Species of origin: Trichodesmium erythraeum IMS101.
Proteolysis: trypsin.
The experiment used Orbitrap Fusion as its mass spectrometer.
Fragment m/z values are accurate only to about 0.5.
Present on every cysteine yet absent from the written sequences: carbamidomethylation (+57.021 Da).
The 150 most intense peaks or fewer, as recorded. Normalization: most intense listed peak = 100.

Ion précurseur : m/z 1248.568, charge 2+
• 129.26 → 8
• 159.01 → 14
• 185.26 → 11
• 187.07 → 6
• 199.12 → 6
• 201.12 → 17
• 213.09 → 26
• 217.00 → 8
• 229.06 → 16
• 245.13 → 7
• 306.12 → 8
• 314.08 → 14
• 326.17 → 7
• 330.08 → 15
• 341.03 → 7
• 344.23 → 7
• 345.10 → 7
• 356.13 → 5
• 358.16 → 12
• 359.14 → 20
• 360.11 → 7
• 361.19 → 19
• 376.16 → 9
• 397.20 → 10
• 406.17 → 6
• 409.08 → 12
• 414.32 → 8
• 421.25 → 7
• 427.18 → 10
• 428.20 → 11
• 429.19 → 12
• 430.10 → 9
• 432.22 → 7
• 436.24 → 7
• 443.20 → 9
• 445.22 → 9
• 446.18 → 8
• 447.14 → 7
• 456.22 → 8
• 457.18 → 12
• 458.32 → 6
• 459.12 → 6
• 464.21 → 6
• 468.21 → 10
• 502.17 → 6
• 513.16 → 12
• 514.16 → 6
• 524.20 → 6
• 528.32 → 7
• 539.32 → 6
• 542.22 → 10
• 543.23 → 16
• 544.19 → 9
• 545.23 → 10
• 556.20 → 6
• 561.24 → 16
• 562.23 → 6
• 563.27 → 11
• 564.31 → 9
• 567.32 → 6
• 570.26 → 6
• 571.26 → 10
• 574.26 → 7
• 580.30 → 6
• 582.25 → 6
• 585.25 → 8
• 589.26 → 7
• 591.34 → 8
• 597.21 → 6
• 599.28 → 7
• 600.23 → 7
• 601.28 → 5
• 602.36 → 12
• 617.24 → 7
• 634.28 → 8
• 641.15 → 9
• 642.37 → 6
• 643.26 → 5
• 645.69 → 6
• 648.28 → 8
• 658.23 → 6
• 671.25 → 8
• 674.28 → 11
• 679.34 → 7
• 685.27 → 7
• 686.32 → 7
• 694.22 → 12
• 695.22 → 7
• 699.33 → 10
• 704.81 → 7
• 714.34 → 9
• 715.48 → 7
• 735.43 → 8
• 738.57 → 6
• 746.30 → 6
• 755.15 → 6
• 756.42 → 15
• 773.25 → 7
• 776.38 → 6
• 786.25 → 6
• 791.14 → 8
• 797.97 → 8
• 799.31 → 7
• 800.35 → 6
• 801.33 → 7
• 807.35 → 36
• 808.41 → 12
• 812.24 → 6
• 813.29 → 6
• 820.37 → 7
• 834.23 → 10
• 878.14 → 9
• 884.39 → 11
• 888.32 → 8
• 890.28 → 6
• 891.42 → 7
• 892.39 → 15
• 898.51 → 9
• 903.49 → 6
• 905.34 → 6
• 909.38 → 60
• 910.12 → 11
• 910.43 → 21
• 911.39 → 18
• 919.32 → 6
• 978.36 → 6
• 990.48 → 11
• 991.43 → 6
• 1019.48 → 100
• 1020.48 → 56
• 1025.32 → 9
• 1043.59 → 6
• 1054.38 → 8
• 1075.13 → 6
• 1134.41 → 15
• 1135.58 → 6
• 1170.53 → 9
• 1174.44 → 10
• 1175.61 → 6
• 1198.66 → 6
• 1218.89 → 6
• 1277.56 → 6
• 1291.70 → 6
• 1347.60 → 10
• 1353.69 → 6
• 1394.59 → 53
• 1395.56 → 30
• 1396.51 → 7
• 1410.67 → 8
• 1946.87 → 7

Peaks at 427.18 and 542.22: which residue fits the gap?
Gap 115.04: aspartate (D), residue mass 115.03.

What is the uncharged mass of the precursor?
2495.121 Da, where the mass equals 2 times (m/z − 1.00728).

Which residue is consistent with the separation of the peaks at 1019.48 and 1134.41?
Between the peaks lies a gap of 114.93, matching aspartate (D), for which the residue mass is 115.03.

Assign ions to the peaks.
- a2, 185.26
- b2, 213.09
- y3-NH3, 344.23
- y3, 361.19
- b4, 427.18
- b5-H2O, 524.20
- b5, 542.22
- y5-H2O, 545.23
- y5, 563.27
- y6, 694.22
- y6 13C, 695.22
- b7, 786.25
- y7, 807.35
- y7 13C, 808.41
- y8-NH3, 905.34
- y9, 1019.48
- y9 13C, 1020.48
- y10, 1134.41
- y10 13C, 1135.58
- y12, 1394.59
- y12 13C, 1395.56

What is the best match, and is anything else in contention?
IVVDDPFNSDPYDPDLMSDSVR 99%